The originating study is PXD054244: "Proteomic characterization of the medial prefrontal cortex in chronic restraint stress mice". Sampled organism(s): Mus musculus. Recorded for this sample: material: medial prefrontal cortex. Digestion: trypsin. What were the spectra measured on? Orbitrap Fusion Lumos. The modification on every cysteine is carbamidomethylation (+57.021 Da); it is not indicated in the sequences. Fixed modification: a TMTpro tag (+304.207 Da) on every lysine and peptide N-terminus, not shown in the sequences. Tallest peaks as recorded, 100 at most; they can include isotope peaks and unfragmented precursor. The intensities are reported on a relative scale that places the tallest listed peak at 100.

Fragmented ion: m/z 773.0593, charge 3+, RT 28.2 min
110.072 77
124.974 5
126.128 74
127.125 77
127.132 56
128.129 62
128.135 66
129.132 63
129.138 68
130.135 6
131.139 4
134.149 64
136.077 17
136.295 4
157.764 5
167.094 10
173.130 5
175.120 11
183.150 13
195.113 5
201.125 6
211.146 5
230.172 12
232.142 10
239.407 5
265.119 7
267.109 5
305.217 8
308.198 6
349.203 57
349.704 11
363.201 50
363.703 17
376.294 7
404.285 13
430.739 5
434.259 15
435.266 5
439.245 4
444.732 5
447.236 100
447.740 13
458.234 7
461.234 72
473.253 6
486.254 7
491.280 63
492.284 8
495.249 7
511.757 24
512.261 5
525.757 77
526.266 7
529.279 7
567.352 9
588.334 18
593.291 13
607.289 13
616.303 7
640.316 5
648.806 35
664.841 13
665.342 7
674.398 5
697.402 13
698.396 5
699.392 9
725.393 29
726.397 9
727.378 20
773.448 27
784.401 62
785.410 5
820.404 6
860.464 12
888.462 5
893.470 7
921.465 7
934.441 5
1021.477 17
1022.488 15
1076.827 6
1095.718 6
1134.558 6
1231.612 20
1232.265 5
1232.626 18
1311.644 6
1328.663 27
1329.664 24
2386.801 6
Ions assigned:
175.120,y1+ +R
232.142,y2+ +G
458.234,y4+ +PE
529.279,y5+ +A
820.404,y7+ +YQ
934.441,y8+ +N
1021.477,y9+ +S
1134.558,y10+ +I
1231.612,y11+ +P
616.303,y11++
1328.663,y12+ +P
664.841,y12++
434.259,b1+ +E
491.280,b2+ +G
588.334,b3+ +P
725.393,b4+ +H
363.201,b4++
888.462,b5+ +Y
444.732,b5++
640.316,y6-NH3+
1311.644,y12-NH3+
486.254,b6-H2O++
921.465,b14-H2O++
697.402,a4+
860.464,a5+
308.198,internal-PPI
110.072,H immonium
136.077,Y immonium
305.217,intact tag
126.128,reporter ion
127.125,reporter ion
127.132,reporter ion
128.129,reporter ion
128.135,reporter ion
129.132,reporter ion
129.138,reporter ion
130.135,reporter ion
131.139,reporter ion
134.149,reporter ion
363.703,b4++ M+1
435.266,b1+ M+1
492.284,b2+ M+1
665.342,y12++ M+1
726.397,b4+ M+1
1022.488,y9+ M+1
1232.626,y11+ M+1
1329.664,y12+ M+1
Sequences that fit:
- EGPHYTPPISNYQAPEGR - 99%
Formula: C97[13C]7H154N26[15N]2O32; Calculated monoisotopic mass: 2316.1459 Da; Precursor mass error: +4.4 ppm; Cleavages seen: 15 of 17; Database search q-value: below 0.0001; Species: Mus musculus; Neutral mass: 2316.156 Da; Order not shown by the fragments: Y12-Q13, P15-E16